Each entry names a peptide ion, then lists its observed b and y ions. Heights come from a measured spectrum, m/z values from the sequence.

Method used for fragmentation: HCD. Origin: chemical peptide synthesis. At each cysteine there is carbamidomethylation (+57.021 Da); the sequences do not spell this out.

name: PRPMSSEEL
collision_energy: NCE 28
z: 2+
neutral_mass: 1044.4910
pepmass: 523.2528
MZ: [132.102, 254.161, 261.145, 393.184, 457.705, 482.254, 569.286, 656.318, 785.361, 792.344, 914.404]
rel_int: [47, 8, 7, 11, 20, 15, 18, 22, 100, 3, 100]
ann: ["y1", "b2", "y2", "b7(2+)", "b8(2+)", "b4", "b5", "b6", "b7", "y7", "b8"]

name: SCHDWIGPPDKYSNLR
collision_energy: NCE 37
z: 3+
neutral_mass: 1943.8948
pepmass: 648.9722
MZ: [175.119, 489.278, 496.762, 500.156, 545.288, 573.799, 630.341, 652.341, 686.235, 780.436, 856.341, 895.463, 992.516, 1089.569, 1146.590]
rel_int: [42, 39, 16, 66, 65, 32, 12, 78, 16, 72, 14, 42, 100, 17, 39]
ann: ["y1", "y4", "y8(2+)", "b4", "y9(2+)", "y10(2+)", "y11(2+)", "y5", "b5", "y6", "b7", "y7", "y8", "y9", "y10"]

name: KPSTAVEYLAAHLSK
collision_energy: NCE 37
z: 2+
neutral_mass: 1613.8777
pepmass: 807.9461
MZ: [147.113, 226.155, 234.145, 313.187, 347.229, 438.727, 484.288, 485.272, 555.325, 584.340, 626.362, 634.835, 691.377, 713.383, 734.893, 739.446, 876.446, 902.509, 989.530, 1031.552, 1060.567, 1130.620, 1131.604, 1201.658, 1268.663, 1302.705, 1389.737, 1468.779, 1486.790]
rel_int: [20, 65, 32, 17, 35, 8, 67, 17, 37, 18, 35, 23, 6, 16, 11, 22, 28, 31, 15, 46, 26, 40, 100, 18, 9, 22, 32, 6, 32]
ann: ["y1", "b2", "y2", "b3", "y3", "b8(2+)", "y4", "b5", "y5", "b6", "y6", "b12(2+)", "b13(2+)", "b7", "b14(2+)", "y7", "b8", "y8", "b9", "y9", "b10", "y10", "b11", "y11", "b12", "y12", "y13", "b14", "y14"]

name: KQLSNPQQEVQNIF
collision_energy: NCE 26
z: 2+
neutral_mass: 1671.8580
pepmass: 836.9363
MZ: [279.170, 370.245, 393.213, 457.277, 521.272, 527.270, 571.320, 576.804, 640.833, 697.855, 754.397, 796.431, 924.490, 1053.532, 1102.553, 1152.601, 1280.659]
rel_int: [8, 10, 6, 8, 10, 11, 29, 10, 18, 58, 100, 11, 11, 12, 11, 26, 10]
ann: ["y2", "b3", "y3", "b4", "y4", "b9(2+)", "b5", "b10(2+)", "b11(2+)", "b12(2+)", "b13(2+)", "b7", "b8", "b9", "y9", "b10", "b11"]

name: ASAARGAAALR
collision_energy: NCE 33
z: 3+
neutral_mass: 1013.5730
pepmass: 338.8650
MZ: [159.076, 175.119, 230.114, 288.203, 357.722, 359.240, 393.241, 428.759, 430.277, 472.275, 501.314, 514.273, 558.336, 585.310, 656.347]
rel_int: [26, 69, 3, 6, 4, 10, 27, 81, 13, 100, 7, 3, 59, 10, 26]
ann: ["b2", "y1", "b3", "y2", "y7(2+)", "y3", "y8(2+)", "y9(2+)", "y4", "y10(2+)", "y5", "b6", "y6", "b7", "b8"]

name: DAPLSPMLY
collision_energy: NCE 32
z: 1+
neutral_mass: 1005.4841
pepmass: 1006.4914
MZ: [182.081, 187.071, 284.124, 295.165, 397.208, 426.206, 484.240, 523.258, 581.293, 610.291, 712.333, 820.427, 825.417]
rel_int: [3, 2, 34, 44, 17, 8, 21, 100, 4, 19, 6, 16, 5]
ann: ["y1", "b2", "b3", "y2", "b4", "y3", "b5", "y4", "b6", "y5", "b7", "y7", "b8"]

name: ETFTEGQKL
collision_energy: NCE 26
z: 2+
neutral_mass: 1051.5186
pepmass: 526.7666
MZ: [132.102, 231.098, 260.197, 338.187, 378.166, 388.255, 411.721, 445.277, 479.214, 574.320, 608.256, 665.278, 675.367, 793.336, 822.436, 921.431, 923.483]
rel_int: [16, 36, 43, 11, 5, 4, 28, 90, 4, 74, 2, 2, 100, 3, 88, 2, 8]
ann: ["y1", "b2", "y2", "y6(2+)", "b3", "y3", "y7(2+)", "y4", "b4", "y5", "b5", "b6", "y6", "b7", "y7", "b8", "y8"]

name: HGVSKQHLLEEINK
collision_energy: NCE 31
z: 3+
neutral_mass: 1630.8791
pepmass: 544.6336
MZ: [131.081, 147.113, 195.088, 261.156, 294.156, 319.174, 381.188, 387.704, 444.246, 498.280, 500.788, 503.282, 509.283, 562.309, 565.309, 629.831, 632.325, 637.342, 669.872, 686.373, 719.407, 743.394, 745.409, 747.917, 774.401, 858.493, 887.485, 995.552]
rel_int: [2, 50, 32, 65, 12, 5, 8, 52, 70, 22, 27, 12, 15, 25, 32, 100, 20, 18, 15, 35, 15, 18, 55, 48, 10, 27, 8, 15]
ann: ["y2(2+)", "y1", "b2", "y2", "b3", "b6(2+)", "b4", "b7(2+)", "b8(2+)", "y8(2+)", "b9(2+)", "y4", "b5", "y9(2+)", "b10(2+)", "b11(2+)", "y5", "b6", "y11(2+)", "b12(2+)", "y12(2+)", "b13(2+)", "y6", "y13(2+)", "b7", "y7", "b8", "y8"]

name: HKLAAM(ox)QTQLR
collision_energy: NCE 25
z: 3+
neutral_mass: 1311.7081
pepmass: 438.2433
MZ: [175.119, 259.158, 261.163, 266.161, 288.203, 323.188, 334.681, 379.245, 396.705, 398.710, 416.262, 449.234, 450.282, 513.263, 517.309, 521.319, 524.284, 588.332, 645.368, 668.355, 792.403, 796.413]
rel_int: [16, 6, 8, 10, 18, 6, 20, 4, 16, 20, 55, 8, 8, 6, 100, 25, 6, 14, 96, 10, 8, 2]
ann: ["y1", "y4(2+)", "b5(2+)", "b2", "y2", "y5(2+)", "b6(2+)", "b3", "y6(2+)", "b7(2+)", "y3", "b8(2+)", "b4", "b9(2+)", "y4", "b5", "y9(2+)", "y10(2+)", "y5", "b6", "y6", "b7"]

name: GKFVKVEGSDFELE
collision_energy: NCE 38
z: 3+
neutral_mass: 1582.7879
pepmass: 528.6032
MZ: [148.060, 186.124, 261.145, 333.192, 432.261, 524.277, 560.355, 597.811, 659.424, 788.466, 845.488, 932.520, 1047.547, 1194.615, 1323.658]
rel_int: [100, 28, 32, 12, 16, 18, 6, 2, 6, 5, 1, 2, 17, 5, 2]
ann: ["y1", "b2", "y2", "b3", "b4", "b10(2+)", "b5", "b11(2+)", "b6", "b7", "b8", "b9", "b10", "b11", "b12"]